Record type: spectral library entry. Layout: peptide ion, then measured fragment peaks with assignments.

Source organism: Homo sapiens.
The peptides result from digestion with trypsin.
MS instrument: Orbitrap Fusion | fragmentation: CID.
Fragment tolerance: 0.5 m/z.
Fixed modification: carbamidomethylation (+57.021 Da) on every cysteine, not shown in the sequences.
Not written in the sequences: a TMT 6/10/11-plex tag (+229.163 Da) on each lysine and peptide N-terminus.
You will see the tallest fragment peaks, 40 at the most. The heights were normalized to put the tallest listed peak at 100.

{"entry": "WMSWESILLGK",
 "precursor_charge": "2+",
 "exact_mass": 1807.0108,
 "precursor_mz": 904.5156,
 "x": [376.25, 416.30, 433.36, 473.27, 546.44, 547.27, 659.51, 809.93, 834.07, 859.59, 860.58, 886.74, 891.06, 893.20, 895.69, 949.58, 963.30, 965.26, 984.66, 989.65, 997.53, 1005.64, 1007.01, 1031.05, 1036.58, 1037.60, 1047.42, 1063.12, 1064.96, 1149.67, 1150.78, 1174.89, 1246.97, 1261.77, 1262.67, 1263.78, 1275.91, 1393.83, 1650.91, 1651.91],
 "rel": [30, 38, 69, 41, 51, 53, 48, 29, 31, 27, 32, 36, 28, 66, 76, 66, 32, 30, 48, 31, 27, 30, 63, 41, 36, 41, 28, 32, 36, 39, 43, 36, 51, 50, 100, 35, 50, 28, 32, 33],
 "ion": ["y1", "b1", "y2", "", "y3", "b2", "y4", "", "", "y6", "", "", "", "", "p-18^2", "b5", "", "", "", "", "", "", "", "", "b6", "", "", "", "", "b7", "", "y8", "", "y9", "b8", "b8 isotope", "", "", "", ""]}
Match confidence: high

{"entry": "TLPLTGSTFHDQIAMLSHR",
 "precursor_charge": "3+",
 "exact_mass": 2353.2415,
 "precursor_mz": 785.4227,
 "x": [643.59, 700.39, 702.18, 705.37, 714.44, 724.54, 736.94, 746.38, 749.23, 750.07, 752.72, 753.45, 755.37, 758.81, 761.58, 763.47, 764.29, 765.79, 767.32, 769.64, 772.54, 773.60, 775.28, 776.54, 807.30, 820.79, 842.81, 856.03, 856.86, 872.86, 899.60, 921.83, 934.50, 935.51, 955.65, 964.76, 1070.60, 1096.70, 1104.81, 1207.62],
 "rel": [32, 39, 32, 37, 61, 45, 34, 33, 36, 45, 47, 57, 39, 30, 28, 79, 85, 40, 100, 40, 56, 37, 35, 76, 41, 26, 25, 27, 34, 36, 27, 42, 25, 28, 37, 26, 27, 28, 32, 34],
 "ion": ["", "b11^2", "", "", "y6", "", "", "", "", "", "", "", "", "", "", "", "", "", "", "", "", "", "", "", "", "b13^2", "", "", "b14^2", "", "b7", "", "", "", "y8", "", "y9", "", "", "y10"]}
Match confidence: high

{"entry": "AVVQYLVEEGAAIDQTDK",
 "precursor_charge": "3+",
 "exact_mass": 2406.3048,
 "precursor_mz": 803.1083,
 "x": [376.28, 431.17, 489.29, 491.33, 566.01, 592.39, 631.11, 659.49, 660.70, 694.94, 696.01, 720.35, 730.46, 731.45, 777.51, 780.92, 784.72, 785.46, 787.03, 787.90, 791.24, 792.60, 817.49, 818.42, 834.44, 835.41, 836.38, 903.58, 930.49, 948.48, 949.90, 959.17, 999.45, 1002.63, 1003.68, 1019.56, 1131.69, 1156.79, 1157.73, 1260.70],
 "rel": [20, 6, 5, 26, 7, 11, 5, 17, 6, 52, 7, 12, 100, 13, 13, 7, 6, 6, 64, 7, 17, 5, 13, 6, 5, 53, 12, 8, 9, 15, 8, 46, 5, 12, 5, 12, 5, 10, 5, 7],
 "ion": ["y1", "", "", "y2", "", "y3", "b9^2", "b10^2", "", "b11^2", "", "y4", "b12^2", "", "", "", "", "", "b13^2", "", "", "", "y5-18", "", "", "y5", "y5 isotope", "b6", "y6-18", "y6", "", "b16^2", "", "b7", "b7 isotope", "y7", "b8", "", "", "b9"]}
Match confidence: high

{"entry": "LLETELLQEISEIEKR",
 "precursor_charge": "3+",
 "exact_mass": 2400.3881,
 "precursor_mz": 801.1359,
 "x": [376.29, 456.30, 465.07, 489.35, 552.40, 585.38, 641.92, 669.45, 681.29, 686.40, 701.85, 734.68, 738.65, 768.56, 780.19, 782.68, 783.53, 784.50, 785.40, 786.56, 789.25, 792.09, 815.49, 858.54, 888.49, 909.57, 928.56, 932.58, 973.74, 990.54, 1013.26, 1030.21, 1041.72, 1086.66, 1114.12, 1122.03, 1122.88, 1123.74, 1136.50, 1137.66],
 "rel": [41, 15, 14, 14, 17, 21, 15, 35, 20, 22, 20, 16, 17, 16, 25, 16, 38, 24, 18, 16, 22, 30, 25, 14, 18, 19, 26, 20, 31, 25, 30, 45, 33, 18, 44, 31, 100, 60, 34, 15],
 "ion": ["", "b2", "", "", "y7^2", "b3 or b8^2", "", "", "", "b4", "", "", "", "", "", "", "", "", "", "", "", "", "b5", "y12^2", "", "", "b6", "", "y14^2", "y6", "", "y15^2", "b7", "y7-17", "b15^2", "", "", "", "", ""]}
Match confidence: high

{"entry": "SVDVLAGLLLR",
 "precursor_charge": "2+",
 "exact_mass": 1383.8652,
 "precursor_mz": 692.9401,
 "x": [230.28, 317.13, 376.34, 388.33, 416.24, 436.31, 492.90, 531.35, 532.34, 571.45, 630.38, 631.30, 642.49, 678.03, 683.77, 684.52, 743.45, 744.54, 755.54, 814.53, 854.62, 855.62, 871.53, 872.55, 969.62, 970.76, 984.61, 985.62, 1068.66, 1069.65, 1097.67, 1098.71, 1155.77, 1156.80, 1210.82, 1226.84, 1227.82, 1228.78, 1229.77, 1230.72],
 "rel": [12, 10, 7, 6, 11, 9, 5, 99, 21, 11, 19, 6, 12, 8, 29, 17, 15, 6, 16, 19, 100, 28, 36, 13, 25, 7, 23, 12, 19, 7, 16, 10, 20, 6, 8, 21, 21, 14, 15, 8],
 "ion": ["", "b1", "", "a2", "b2", "", "", "b3", "b3 isotope", "y5", "b4", "b4 isotope", "y6", "", "p-18^2", "", "b5", "b5 isotope", "y7", "b6", "y8", "y8 isotope", "b7", "b7 isotope", "y9", "y9 isotope", "b8", "b8 isotope", "y10", "y10 isotope", "b9", "b9 isotope", "", "", "b10", "", "", "", "", ""]}
Match confidence: high